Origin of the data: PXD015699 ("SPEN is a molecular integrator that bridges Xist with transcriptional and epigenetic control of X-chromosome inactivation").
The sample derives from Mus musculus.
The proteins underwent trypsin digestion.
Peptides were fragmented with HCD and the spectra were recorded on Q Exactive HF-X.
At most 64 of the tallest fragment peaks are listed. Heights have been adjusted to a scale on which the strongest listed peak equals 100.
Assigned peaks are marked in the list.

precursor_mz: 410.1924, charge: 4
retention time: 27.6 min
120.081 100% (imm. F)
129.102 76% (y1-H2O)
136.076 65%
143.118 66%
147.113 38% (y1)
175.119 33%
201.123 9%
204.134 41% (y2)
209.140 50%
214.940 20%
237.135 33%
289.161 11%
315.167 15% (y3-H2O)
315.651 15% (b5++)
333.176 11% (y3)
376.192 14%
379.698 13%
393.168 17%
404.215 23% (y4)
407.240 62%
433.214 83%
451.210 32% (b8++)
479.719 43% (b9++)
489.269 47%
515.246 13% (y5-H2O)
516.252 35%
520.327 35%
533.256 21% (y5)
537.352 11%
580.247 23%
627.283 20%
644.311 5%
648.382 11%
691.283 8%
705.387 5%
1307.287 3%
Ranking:
* RRDSDGVDGFEAEGK [99%]
Modified residues: none
Calculated mass: 1636.7441 Da
Precursor error: -2.2 ppm
Share of listed intensity explained: 39%
Cleavages seen: 8 of 14
Taxon: Mus musculus